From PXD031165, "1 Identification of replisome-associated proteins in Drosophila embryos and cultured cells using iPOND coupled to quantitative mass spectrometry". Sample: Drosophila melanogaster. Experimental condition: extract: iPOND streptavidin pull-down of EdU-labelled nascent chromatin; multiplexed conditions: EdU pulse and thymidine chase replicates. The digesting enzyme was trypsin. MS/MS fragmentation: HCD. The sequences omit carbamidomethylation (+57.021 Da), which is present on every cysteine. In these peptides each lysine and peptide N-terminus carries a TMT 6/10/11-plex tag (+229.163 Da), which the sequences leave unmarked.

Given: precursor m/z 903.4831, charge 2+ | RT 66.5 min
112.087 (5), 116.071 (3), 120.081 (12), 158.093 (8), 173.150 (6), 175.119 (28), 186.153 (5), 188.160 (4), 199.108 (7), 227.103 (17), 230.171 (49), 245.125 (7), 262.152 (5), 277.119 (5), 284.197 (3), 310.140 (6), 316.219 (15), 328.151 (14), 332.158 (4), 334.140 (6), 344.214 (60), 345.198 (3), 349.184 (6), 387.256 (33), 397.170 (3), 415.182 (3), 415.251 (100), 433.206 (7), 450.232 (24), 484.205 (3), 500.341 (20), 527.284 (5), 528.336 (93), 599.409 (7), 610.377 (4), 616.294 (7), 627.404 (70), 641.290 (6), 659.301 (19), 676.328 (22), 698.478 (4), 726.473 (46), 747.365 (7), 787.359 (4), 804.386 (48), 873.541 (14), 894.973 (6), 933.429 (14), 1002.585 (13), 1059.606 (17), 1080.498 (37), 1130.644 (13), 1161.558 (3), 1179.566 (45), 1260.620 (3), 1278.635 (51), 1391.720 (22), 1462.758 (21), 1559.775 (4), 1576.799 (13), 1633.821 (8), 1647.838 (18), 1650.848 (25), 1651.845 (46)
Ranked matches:
1) NAIVVFEGAPETSSR, 99%
Mods: only the fixed ones; Elemental formula: C76[13C]4H129N20[15N]O26; Precursor error: -0.3 ppm; Cleavages seen: 13 of 14; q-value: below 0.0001; Protein match: La protein homolog (La, P40796); Protein positions: 263-277; Order not fixed by the main ion series: P10-E11
Annotated peaks:
y(1) 175.119
y(2) 262.152
y(3) 349.184
y(4) 450.232
y(6) 676.328
y(7) 747.365
y(8) 804.386
y(9) 933.429
y(10) 1080.498
y(11) 1179.566
y(12) 1278.635
y(13) 1391.720
y(14) 1462.758
b(1) 344.214
b(2) 415.251
b(3) 528.336
b(4) 627.404
b(5) 726.473
b(6) 873.541
b(7) 1002.585
b(8) 1059.606
b(9) 1130.644
y(1)-NH3 158.093
y(2)-NH3 245.125
y(3)-NH3 332.158
y(4)-NH3 433.206
y(6)-NH3 659.301
y(8)-NH3 787.359
y(11)-H2O 1161.558
y(12)-H2O 1260.620
b(4)-NH3 610.377
a(1) 316.219
a(2) 387.256
a(3) 500.341
a(4) 599.409
a(5) 698.478
precursor-NH3²⁺ 894.973
internal-PE-CO 199.108
internal-PE 227.103
internal-FE 277.119
internal-AIV 284.197
internal-PET-H2O 310.140
internal-PET 328.151
internal-FEG 334.140
internal-PETS 415.182
imm R-NH3 112.087
imm F 120.081
intact tag 230.171